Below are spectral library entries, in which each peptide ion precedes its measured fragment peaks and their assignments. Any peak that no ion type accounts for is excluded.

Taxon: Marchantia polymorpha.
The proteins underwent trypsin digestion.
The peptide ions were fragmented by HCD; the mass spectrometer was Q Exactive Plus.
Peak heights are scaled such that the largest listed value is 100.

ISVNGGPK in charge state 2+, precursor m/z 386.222
129.102 → 22.49 = y1-H2O
130.086 → 8.23 = y1-NH3
147.113 → 12.88 = y1
173.128 → 11.87 = a2
183.113 → 7.31 = b2-H2O
201.123 → 100.00 = b2
244.165 → 8.23 = y2
358.209 → 4.34 = y4
472.250 → 10.31 = y5
571.320 → 18.26 = y6
658.352 → 47.17 = y7
Probability: 0.99

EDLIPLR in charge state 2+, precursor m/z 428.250
102.055 → 6.29 = a1
175.119 → 22.86 = y1
183.148 → 2.63 = int. IP-CO
211.143 → 4.03 = int. IP
217.081 → 3.36 = a2
227.065 → 6.13 = b2-H2O
245.076 → 14.73 = b2
288.204 → 3.14 = y2
340.149 → 4.56 = b3-H2O
358.159 → 6.78 = b3
367.244 → 3.32 = y3-H2O
368.227 → 7.31 = y3-NH3
385.255 → 100.00 = y3
498.339 → 14.98 = y4
611.424 → 14.04 = y5
726.450 → 4.37 = y6
Probability: 0.99

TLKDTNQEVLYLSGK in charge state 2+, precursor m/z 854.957
129.102 → 100.00 = y1-H2O
130.086 → 20.60 = y1-NH3
136.075 → 26.51 = Imm-Y
147.113 → 27.52 = y1
187.143 → 40.89 = a2
204.134 → 26.94 = y2
291.165 → 46.92 = y3
404.251 → 22.63 = y4
567.312 → 28.22 = y5
680.392 → 20.29 = y6
747.891 → 89.98 = y13++
845.948 → 18.19 = prec-H2O++
846.440 → 21.83 = prec-NH3++
Probability: 0.99

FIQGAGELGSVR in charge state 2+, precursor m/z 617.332
101.071 → 30.98 = Imm-Q
120.081 → 54.49 = Imm-F
175.119 → 14.84 = y1
186.087 → 7.45 = int. QG
187.071 → 7.49 = int. GE
233.164 → 100.00 = a2
242.150 → 8.82 = int. IQ
261.159 → 25.29 = b2
389.217 → 8.29 = b3
418.240 → 28.96 = y4
478.251 → 70.07 = y10-H2O++
487.254 → 7.34 = y10++
531.325 → 28.98 = y5
717.387 → 43.48 = y7
788.425 → 18.87 = y8
845.445 → 97.17 = y9
956.478 → 27.47 = y10-NH3
973.511 → 88.13 = y10
Probability: 0.99

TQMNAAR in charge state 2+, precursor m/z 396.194
101.071 → 5.16 = Imm-Q
158.092 → 3.81 = y1-NH3
175.119 → 16.28 = y1
202.118 → 4.62 = a2
212.102 → 6.32 = b2-H2O
213.086 → 3.82 = b2-NH3
230.113 → 31.10 = b2
246.155 → 6.49 = y2
317.191 → 6.84 = y3
414.206 → 4.78 = y4-NH3
431.235 → 28.05 = y4
545.245 → 4.45 = y5-NH3
562.275 → 100.00 = y5
673.307 → 17.30 = y6-NH3
690.340 → 5.40 = y6
Probability: 0.99